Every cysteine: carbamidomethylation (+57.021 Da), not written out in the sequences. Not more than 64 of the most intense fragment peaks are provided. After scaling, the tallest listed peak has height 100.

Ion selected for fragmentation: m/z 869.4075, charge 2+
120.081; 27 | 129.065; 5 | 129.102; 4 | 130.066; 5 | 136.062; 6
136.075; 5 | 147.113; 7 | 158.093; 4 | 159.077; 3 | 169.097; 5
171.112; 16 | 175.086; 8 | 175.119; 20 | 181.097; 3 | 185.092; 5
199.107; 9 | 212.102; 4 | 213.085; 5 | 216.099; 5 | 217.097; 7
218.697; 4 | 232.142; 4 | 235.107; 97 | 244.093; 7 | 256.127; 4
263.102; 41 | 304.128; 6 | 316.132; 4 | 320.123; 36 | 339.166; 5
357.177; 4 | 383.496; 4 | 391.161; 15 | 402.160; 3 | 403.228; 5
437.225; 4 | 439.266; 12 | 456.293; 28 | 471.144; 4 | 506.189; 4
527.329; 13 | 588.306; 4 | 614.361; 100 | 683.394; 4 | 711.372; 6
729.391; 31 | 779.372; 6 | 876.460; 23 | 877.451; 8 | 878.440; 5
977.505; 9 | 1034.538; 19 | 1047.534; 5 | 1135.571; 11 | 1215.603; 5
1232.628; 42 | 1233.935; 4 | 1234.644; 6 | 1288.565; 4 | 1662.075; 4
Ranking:
1) DFGADPTGTFN[Deamidated]SAPAIR: 0.99
Mods: deamidation on N11
Monoisotopic mass: 1736.8006 Da
Precursor mass error: -0.1 ppm
Protein: Exo-beta-1,3-glucanase (PROFUN_10385, A0A2P6NED3)
Neutral mass: 1736.800 Da
Labelled peaks: 175.119 -> y1, 456.293 -> y4, 527.329 -> y5, 614.361 -> y6, 729.391 -> y7, 876.460 -> y8, 977.505 -> y9, 1034.538 -> y10, 1135.571 -> y11, 1232.628 -> y12, 263.102 -> b2, 320.123 -> b3, 391.161 -> b4, 506.189 -> b5, 158.093 -> y1-NH3, 439.266 -> y4-NH3, 711.372 -> y7-H2O, 1215.603 -> y12-NH3, 235.107 -> a2, 129.065 -> internal GA, 159.077 -> internal TG, 169.097 -> internal AP, 171.112 -> internal PT-CO, 181.097 -> internal PT-H2O, 185.092 -> internal DP-CO, 199.107 -> internal PT, 213.085 -> internal DP, 244.093 -> internal GAD, 256.127 -> internal PTG, 357.177 -> internal PTGT, 120.081 -> immonium F

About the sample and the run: The peptides result from digestion with trypsin. Measurements were performed with Q Exactive HF as the instrument.